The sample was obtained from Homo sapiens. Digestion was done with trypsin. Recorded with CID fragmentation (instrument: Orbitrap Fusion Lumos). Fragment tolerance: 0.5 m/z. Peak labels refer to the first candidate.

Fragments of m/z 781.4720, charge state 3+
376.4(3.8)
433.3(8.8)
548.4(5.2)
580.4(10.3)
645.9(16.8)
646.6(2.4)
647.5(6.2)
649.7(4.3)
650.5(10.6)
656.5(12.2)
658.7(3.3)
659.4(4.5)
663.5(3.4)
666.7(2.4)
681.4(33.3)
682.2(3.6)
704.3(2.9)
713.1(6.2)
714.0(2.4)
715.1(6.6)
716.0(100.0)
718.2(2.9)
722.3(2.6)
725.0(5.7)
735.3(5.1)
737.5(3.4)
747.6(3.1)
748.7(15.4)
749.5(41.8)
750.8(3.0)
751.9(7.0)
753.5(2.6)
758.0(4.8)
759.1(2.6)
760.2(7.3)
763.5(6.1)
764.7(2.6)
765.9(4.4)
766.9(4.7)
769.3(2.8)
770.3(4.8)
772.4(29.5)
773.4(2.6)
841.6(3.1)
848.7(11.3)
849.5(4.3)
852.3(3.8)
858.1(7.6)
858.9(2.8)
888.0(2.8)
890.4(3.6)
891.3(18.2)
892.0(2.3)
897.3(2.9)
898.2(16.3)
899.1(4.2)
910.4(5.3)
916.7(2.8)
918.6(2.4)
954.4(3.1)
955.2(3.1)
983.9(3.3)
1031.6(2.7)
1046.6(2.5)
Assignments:
m/z 376.4: y1
m/z 433.3: y2
m/z 548.4: y3
m/z 656.5: b11++
m/z 848.7: b15++
m/z 898.2: b16++
m/z 918.6: y7
m/z 1031.6: y8
Peptide matches:
1) (+229.16)-INLSLSALGNVISALVDGK(+229.16) | 90%
Modifications: a TMT 6/10/11-plex tag on the N-terminus and a TMT 6/10/11-plex tag on K19 | Elemental formula: C99[13C]8H186N24[15N]2O31 | Theoretical neutral mass: 2341.3986 Da | Error: -1.9 ppm | Share of listed intensity explained: 12% | Bonds covered: 6 of 18 | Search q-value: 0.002 | From protein: Kinesin-like protein KIF3B (KIF3B, O15066)